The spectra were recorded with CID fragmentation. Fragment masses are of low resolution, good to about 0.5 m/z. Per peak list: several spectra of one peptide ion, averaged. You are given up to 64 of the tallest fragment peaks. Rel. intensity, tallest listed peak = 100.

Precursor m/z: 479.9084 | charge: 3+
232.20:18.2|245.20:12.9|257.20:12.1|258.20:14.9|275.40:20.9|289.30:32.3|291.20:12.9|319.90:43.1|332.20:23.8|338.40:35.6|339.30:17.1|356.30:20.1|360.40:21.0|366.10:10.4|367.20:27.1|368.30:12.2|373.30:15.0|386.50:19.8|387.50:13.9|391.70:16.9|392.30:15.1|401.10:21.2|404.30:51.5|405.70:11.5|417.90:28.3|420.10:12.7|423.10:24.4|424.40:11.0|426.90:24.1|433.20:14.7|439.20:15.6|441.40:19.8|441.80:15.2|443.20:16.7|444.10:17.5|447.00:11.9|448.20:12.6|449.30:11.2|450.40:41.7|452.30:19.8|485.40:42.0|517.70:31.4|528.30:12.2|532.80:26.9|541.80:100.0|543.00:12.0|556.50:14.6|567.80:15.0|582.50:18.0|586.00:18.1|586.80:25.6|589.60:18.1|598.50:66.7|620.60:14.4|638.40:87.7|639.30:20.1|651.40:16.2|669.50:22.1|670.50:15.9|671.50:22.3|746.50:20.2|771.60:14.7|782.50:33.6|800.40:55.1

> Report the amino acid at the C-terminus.
K (lysine).

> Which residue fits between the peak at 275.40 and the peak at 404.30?
That is a gap of 128.90, so it matches glutamate (E) (residue mass 129.04).

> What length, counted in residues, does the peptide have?
It has 12 residues.

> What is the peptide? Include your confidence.
ELLLSDEYAEQK
Estimated probability: 0.99
Next best: n/a

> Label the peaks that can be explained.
{"y9++": 541.80, "y5": 638.40, "y10++": 598.50, "b7": 800.40, "y3": 404.30, "y5++": 319.90, "y8++": 485.40, "b9++": 517.70, "b6": 671.50, "y2": 275.40, "y5 isotope": 639.30, "b3": 356.30, "b10++": 582.50, "y7++": 441.80, "b5": 556.50}

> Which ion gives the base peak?
The peak at m/z 541.80 belongs to y9++, i.e. the last 9 residues (LSDEYAEQK), charge 2+.

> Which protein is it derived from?
Negative modulator of initiation of replication (seqA, P0AFY8), residues 74 to 85.

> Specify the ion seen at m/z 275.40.
m/z 275.40 is labelled y2, which refers to the last 2 residues (QK), charge 1+.